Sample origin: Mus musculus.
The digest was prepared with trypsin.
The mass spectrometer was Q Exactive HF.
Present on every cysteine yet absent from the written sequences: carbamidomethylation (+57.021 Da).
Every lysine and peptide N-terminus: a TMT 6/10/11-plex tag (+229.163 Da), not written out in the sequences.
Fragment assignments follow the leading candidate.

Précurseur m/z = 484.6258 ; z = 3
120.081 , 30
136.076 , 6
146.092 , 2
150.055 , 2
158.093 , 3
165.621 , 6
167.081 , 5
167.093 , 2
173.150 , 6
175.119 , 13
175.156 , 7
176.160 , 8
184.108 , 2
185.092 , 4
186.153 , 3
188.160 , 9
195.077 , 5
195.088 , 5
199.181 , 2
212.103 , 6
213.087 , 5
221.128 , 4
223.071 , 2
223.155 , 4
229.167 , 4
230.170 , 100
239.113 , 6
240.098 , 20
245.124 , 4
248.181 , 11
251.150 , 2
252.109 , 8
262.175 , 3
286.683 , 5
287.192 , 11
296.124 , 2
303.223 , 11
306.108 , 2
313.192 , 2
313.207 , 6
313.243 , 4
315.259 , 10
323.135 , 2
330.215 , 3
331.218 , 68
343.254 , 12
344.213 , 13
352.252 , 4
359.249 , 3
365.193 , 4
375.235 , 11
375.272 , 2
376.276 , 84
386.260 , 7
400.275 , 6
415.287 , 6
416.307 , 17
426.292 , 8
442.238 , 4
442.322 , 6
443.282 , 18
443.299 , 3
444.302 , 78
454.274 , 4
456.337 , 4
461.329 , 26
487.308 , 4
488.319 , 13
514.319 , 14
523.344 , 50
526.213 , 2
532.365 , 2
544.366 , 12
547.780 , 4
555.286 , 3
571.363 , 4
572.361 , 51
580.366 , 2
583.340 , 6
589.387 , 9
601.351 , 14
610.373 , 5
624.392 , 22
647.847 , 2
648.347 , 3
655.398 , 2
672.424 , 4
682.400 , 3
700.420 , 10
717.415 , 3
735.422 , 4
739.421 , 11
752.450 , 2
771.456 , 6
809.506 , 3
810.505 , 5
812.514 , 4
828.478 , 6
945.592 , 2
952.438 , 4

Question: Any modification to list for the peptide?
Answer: No, nothing to report.

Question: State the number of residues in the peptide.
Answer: Residues: 8.

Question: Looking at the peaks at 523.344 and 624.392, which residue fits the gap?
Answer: A difference of 101.048 is observed; it matches threonine (T), residue mass 101.048.

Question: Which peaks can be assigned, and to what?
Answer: 376.276 = y1 +K; 523.344 = y2 +F; 262.175 = y2++; 624.392 = y3 +T; 752.450 = y4 +Q; 331.218 = b1 +T; 444.302 = b2 +L; 572.361 = b3 +Q; 700.420 = b4 +Q; 828.478 = b5 +Q; 359.249 = y1-NH3; 735.422 = y4-NH3; 426.292 = b2-H2O; 303.223 = a1; 416.307 = a2; 544.366 = a3; 672.424 = a4; 120.081 = imm F; 230.170 = intact tag

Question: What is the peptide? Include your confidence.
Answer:
1) TLQQQTFK	secure
Likely co-fragmented peptide: NVASLGGHIISR (3+), giving 175.119 = y1; 375.235 = y3; 443.282 = b2; 488.319 = y4; 514.319 = b3; 601.351 = b4; 682.400 = y6; 739.421 = y7; 771.456 = b6